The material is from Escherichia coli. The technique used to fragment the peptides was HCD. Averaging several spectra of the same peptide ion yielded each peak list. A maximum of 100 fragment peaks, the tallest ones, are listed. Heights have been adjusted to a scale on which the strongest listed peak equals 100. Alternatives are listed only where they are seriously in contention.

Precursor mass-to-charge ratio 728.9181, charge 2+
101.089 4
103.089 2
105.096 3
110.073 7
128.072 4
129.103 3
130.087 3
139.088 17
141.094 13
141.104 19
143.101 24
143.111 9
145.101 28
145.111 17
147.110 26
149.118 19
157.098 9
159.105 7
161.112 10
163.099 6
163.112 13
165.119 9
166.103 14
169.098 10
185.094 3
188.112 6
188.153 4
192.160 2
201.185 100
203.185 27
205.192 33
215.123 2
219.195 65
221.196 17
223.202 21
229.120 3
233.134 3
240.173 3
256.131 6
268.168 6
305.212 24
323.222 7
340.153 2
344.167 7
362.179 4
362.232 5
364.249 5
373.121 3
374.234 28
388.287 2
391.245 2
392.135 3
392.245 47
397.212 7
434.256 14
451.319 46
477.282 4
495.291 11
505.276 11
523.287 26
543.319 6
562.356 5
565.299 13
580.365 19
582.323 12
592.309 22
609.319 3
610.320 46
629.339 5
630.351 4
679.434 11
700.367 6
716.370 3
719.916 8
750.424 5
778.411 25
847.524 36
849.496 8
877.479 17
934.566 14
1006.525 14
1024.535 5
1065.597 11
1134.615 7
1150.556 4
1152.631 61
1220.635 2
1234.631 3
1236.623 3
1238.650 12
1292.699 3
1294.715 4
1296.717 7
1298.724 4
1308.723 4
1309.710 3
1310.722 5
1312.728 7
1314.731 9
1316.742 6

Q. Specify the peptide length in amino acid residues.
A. Residues: 8.

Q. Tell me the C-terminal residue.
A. Residue: lysine (K).

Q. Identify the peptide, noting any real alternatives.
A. [iTRAQ8plex]-SMSPAVEK[iTRAQ8plex] (prob. 99%)

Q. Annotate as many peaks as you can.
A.
- y1, 451.319
- y2, 580.365
- y3, 679.434
- y5, 847.524
- y6, 934.566
- y7, 1065.597
- b1, 392.245
- b2, 523.287
- b3, 610.320
- b5, 778.411
- b6, 877.479
- b7, 1006.525
- y2-H2O, 562.356
- b2-H2O, 505.276
- b3-H2O, 592.309
- a1, 364.249
- a2, 495.291
- a3, 582.323
- a5, 750.424
- a6, 849.496
- parent-H2O^2, 719.916
- int. SPA, 256.131
- int. PAV, 268.168
- int. PAVE, 397.212
- cleaved tag, 305.212

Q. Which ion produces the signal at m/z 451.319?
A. It is y1 at m/z 451.319: the last residue (K), charge 1+.

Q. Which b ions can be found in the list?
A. b1, b2, b3, b5, b6 and b7.